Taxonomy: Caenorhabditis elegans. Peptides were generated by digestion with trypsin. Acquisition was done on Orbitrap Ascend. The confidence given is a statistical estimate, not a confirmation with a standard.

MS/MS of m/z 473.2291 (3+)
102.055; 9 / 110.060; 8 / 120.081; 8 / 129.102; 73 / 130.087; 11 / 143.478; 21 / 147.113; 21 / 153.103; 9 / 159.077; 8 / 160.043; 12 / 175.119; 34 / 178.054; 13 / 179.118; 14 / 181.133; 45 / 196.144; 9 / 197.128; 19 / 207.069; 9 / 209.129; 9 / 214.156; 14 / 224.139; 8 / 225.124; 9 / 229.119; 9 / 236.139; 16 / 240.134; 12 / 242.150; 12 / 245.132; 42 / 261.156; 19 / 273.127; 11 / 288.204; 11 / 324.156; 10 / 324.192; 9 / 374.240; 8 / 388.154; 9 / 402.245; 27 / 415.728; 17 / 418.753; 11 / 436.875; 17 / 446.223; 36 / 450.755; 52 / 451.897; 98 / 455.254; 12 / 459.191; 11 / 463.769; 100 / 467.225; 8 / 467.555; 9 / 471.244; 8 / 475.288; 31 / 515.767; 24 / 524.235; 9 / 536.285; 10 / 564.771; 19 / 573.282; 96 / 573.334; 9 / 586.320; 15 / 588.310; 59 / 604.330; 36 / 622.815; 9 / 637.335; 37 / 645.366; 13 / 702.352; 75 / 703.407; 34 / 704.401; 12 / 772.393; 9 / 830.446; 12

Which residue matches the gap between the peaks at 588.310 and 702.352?
Observed difference: 114.042. Matching residue: asparagine (N). Residue mass: 114.043.

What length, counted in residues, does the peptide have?
Residues: 12.

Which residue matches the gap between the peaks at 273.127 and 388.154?
Between the peaks lies a gap of 115.027, matching aspartate (D), for which the residue mass is 115.027.

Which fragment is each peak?
175.12 = y1, 288.20 = y2, 402.25 = y3, 588.31 = y5, 702.35 = y6, 830.45 = y7, 415.73 = y7²⁺, 515.77 = y9²⁺, 573.28 = y10²⁺, 622.82 = y11²⁺, 273.13 = b2, 388.15 = b3, 459.19 = b4, 471.24 = y8-H2O²⁺, 564.77 = y10-NH3²⁺, 209.13 = b2-CH4SO, 324.16 = b3-CH4SO, 524.24 = b5-CH4SO, 245.13 = a2, 451.90 = prec-CH4SO³⁺, 467.23 = prec-H2O³⁺, 467.56 = prec-NH3³⁺, 102.06 = Imm-E

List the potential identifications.
(+26)-M(ox)VDAEKNDANIR (90%)

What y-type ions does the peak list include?
y1, y2, y3, y5, y6, y7, y9, y10 and y11.

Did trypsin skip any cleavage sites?
The missed-cleavage count is 1, with no cut after K6.

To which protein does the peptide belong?
Condensin complex subunit 1 (dpy-28, Q9U2M1), residues 1055 to 1066.

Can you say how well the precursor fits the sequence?
The calculated m/z is 473.2295, so the error is -0.9 ppm.